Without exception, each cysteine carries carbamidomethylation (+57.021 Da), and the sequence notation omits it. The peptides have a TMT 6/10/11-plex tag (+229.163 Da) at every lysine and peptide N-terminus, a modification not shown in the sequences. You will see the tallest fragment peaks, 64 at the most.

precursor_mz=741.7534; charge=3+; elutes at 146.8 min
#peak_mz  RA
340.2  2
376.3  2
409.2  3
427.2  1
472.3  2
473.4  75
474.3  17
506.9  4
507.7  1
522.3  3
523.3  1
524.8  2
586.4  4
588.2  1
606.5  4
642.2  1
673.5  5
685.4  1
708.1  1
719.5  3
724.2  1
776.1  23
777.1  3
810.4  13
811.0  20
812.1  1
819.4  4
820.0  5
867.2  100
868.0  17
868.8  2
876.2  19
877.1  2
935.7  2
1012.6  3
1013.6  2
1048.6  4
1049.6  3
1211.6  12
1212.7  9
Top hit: WYLENIYPELSIPK [confident, 99%]
Elemental formula: C102[13C]8H165N19[15N]2O27 | Theoretical neutral mass: 2222.2393 Da | Precursor error: -0.4 ppm | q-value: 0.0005 | Protein: Polypeptide N-acetylgalactosaminyltransferase 14 (GALNT14, Q96FL9) | Residues: 402-415 | Neutral mass: 2222.238 Da | Residues the ladder does not order: W1-I6, P8-E9
Identified fragments: 376.3 y1+ | 473.4 y2+ | 586.4 y3+ | 673.5 y4+ | 1012.6 y7+ | 506.9 y7++ | 1048.6 b6+ | 524.8 b6++ | 1211.6 b7+ | 606.5 b7++ | 719.5 b9++ | 776.1 b10++ | 819.4 b11++ | 876.2 b12++ | 810.4 b11-H2O++ | 867.2 b12-H2O++ | 474.3 y2+ 13C | 1013.6 y7+ 13C | 1049.6 b6+ 13C | 1212.7 b7+ 13C

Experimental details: Sample species: Homo sapiens. Sample conditions: fraction: 2. For digestion, trypsin was used. The measurements used Orbitrap Fusion Lumos as the mass spectrometer and CID for fragmentation. Expect fragment mass errors of up to 0.5 m/z.